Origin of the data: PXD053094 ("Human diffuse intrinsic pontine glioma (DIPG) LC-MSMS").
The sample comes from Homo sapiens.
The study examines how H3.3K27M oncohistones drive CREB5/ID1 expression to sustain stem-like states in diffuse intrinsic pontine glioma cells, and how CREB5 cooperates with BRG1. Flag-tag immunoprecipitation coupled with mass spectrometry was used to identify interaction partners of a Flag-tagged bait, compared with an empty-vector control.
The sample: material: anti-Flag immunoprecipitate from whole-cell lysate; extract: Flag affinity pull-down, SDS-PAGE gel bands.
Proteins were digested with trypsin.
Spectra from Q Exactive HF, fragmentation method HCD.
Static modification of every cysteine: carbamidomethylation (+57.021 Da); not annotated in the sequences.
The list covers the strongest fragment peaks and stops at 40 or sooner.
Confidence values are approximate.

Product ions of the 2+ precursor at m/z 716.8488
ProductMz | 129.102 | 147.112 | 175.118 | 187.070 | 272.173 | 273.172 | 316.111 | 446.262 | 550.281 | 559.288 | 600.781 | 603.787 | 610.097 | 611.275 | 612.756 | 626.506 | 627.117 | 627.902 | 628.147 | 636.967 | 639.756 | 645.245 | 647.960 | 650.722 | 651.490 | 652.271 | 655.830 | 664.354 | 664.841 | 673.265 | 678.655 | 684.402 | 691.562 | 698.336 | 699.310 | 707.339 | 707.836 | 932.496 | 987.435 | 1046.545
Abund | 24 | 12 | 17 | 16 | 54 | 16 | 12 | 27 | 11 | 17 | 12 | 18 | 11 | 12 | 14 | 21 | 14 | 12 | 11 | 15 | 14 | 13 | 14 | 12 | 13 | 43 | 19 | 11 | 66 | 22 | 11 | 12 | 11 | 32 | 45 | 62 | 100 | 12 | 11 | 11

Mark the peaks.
[(147.112, "y1"), (446.262, "y4"), (932.496, "y8"), (1046.545, "y9"), (559.288, "y10(2+)"), (187.070, "b2"), (316.111, "b3"), (987.435, "b9"), (129.102, "y1-H2O"), (550.281, "y10-H2O(2+)"), (707.836, "precursor-H2O(2+)")]

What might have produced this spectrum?
GEEANDDKKPTTK
Probability correct: 0.99
Alternatives: none